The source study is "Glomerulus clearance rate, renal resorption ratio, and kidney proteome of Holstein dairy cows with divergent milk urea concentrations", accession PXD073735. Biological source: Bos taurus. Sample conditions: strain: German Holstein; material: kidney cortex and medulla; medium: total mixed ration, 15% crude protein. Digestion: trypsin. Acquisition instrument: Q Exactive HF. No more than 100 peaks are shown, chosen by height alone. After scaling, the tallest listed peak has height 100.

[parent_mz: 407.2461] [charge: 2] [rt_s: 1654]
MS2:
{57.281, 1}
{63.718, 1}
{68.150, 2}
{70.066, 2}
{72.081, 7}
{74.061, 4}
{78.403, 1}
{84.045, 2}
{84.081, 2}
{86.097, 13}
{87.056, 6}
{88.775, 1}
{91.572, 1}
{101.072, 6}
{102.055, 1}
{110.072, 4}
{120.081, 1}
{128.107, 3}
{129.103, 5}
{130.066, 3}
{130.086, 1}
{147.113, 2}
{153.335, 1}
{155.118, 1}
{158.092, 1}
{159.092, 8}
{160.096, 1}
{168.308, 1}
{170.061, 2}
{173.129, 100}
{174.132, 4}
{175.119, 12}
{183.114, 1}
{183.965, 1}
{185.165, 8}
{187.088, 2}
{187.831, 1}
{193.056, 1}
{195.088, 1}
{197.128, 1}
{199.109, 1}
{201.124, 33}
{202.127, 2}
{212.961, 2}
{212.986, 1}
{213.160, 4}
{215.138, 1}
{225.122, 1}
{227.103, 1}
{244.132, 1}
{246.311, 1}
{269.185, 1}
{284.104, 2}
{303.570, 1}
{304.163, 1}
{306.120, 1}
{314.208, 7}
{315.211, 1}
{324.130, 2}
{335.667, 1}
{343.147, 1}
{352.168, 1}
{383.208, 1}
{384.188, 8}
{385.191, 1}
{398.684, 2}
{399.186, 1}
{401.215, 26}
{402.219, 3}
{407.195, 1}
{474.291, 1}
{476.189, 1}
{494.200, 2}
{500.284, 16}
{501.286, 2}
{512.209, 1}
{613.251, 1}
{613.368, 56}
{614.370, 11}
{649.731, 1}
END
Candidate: TVLVPER
Posterior probability: 90%
Other possibilities: -
Modifications: none
Theoretical neutral mass: 812.4756 Da
Precursor error: +2.5 ppm
Matched intensity: 80%
Cleavages seen: 5 of 6
Precursor neutral mass: 812.478 Da
Residues the ladder does not order: T1-V2
Peak annotations: 70.066 (P immonium) | 72.081 (V immonium) | 74.061 (a1+) | 84.045 (E-H2O immonium) | 86.097 (L/I immonium) | 102.055 (E immonium) | 158.092 (y1-NH3+) | 173.129 (a2+) | 174.132 (a2+ isotope) | 175.119 (y1+) | 183.114 (b2-H2O+) | 185.165 (int(VL-CO)) | 197.128 (int(VP)) | 199.109 (int(PE-CO)) | 201.124 (b2+) | 202.127 (b2+ isotope) | 213.160 (int(VL)) | 227.103 (int(PE)) | 304.163 (y2+) | 314.208 (b3+) | 315.211 (b3+ isotope) | 383.208 (y3-H2O+) | 384.188 (y3-NH3+) | 385.191 (y3-NH3+ isotope) | 401.215 (y3+) | 402.219 (y3+ isotope) | 500.284 (y4+) | 501.286 (y4+ isotope) | 613.368 (y5+) | 614.370 (y5+ isotope)